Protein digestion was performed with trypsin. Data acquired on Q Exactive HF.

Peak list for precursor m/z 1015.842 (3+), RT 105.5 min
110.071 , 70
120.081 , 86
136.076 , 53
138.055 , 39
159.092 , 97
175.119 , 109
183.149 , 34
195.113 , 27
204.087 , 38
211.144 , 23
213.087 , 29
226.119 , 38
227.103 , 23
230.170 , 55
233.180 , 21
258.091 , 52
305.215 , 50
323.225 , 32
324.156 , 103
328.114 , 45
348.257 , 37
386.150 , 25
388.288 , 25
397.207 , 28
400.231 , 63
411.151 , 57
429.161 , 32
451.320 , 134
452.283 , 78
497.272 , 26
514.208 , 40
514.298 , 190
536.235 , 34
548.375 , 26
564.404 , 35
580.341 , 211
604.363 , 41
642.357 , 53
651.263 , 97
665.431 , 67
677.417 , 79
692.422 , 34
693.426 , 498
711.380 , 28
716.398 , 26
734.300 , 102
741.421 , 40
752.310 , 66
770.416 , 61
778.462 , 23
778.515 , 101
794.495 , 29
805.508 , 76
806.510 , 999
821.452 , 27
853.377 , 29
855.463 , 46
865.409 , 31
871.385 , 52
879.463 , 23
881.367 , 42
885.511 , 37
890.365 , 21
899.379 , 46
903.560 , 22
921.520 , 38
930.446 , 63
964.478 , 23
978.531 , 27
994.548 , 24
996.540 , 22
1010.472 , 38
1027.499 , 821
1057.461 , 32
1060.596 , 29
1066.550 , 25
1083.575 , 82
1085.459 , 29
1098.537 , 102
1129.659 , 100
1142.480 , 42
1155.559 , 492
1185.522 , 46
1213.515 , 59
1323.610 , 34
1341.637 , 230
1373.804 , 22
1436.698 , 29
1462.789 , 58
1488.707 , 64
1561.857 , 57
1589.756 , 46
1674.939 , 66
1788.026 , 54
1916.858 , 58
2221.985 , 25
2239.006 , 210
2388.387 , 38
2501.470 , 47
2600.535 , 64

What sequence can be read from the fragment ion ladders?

Precursor record: m/z 1015.842 | charge 3+ | neutral mass 3044.504 Da.

The y ions, taken from the C-terminus, build up from water plus a proton (19.018):
y1 175.119: +156.101 = R
y? 514.298: +339.179 = an unread stretch
y? 642.357: +128.059 = Q
y? 770.416: +128.059 = Q
y? 930.446: +160.030 = C(+57.02)
y? 1027.499: +97.053 = P
y? 1098.537: +71.038 = A
y? 1155.559: +57.022 = G
y? 1341.637: +186.078 = W
y? 1488.707: +147.070 = F
y? 1589.756: +101.049 = T
y? 1916.858: +327.102 = an unread stretch
Remainder from the last y ion to MH+: 1128.65 = an unread stretch

b series, N-terminal end first, starting from the mass of a proton (1.007):
b1 452.283: +451.276 = F with the terminal +304.21
b2 580.341: +128.058 = Q
b3 693.426: +113.085 = L/I
b4 806.510: +113.084 = L/I
b5 903.560: +97.050 = P
b7 1129.659: +226.099 = perhaps E + P (order unknown)

Result: (tmtpro)-FQLLP<226.099><327.102>TFWGAPC(cam)QQ<339.179>R, incomplete where a mass is shown. Mass does not tell L from I, so L stands for either.

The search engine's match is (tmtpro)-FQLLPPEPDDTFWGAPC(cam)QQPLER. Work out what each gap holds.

Gap 226.099 -> PE (226.095)
Gap 327.102 -> PDD (327.107)
Gap 339.179 -> PLE (339.179)
Whole peptide: calculated 3044.503 Da, measured 3044.504.

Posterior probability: 0.99
What each peak is: Imm-F (120.081), Imm-W (159.092), y1 (175.119), internal-LP-CO (183.149), internal-PP (195.113), internal-LP (211.144), internal-PD (213.087), internal-QP (226.119), internal-PE (227.103), internal-PC(cam) (258.091), whole tag (305.215), internal-PPE (324.156), internal-PDD (328.114), internal-PC(cam)Q (386.150), internal-PDDT (429.161), b1 (452.283), y4-NH3 (497.272), internal-PC(cam)QQ (514.208), y4 (514.298), internal-PPEPD (536.235), b2 (580.341), y5 (642.357), internal-PPEPDD (651.263), a3 (665.431), b3 (693.426), y6 (770.416), a4 (778.515), b4 (806.510), b5 (903.560), y7 (930.446), y8-NH3 (1010.472), y8 (1027.499), y9 (1098.537), b7 (1129.659), y10 (1155.559), y11 (1341.637), y12 (1488.707), y13 (1589.756), y16 (1916.858), y19-H2O (2221.985)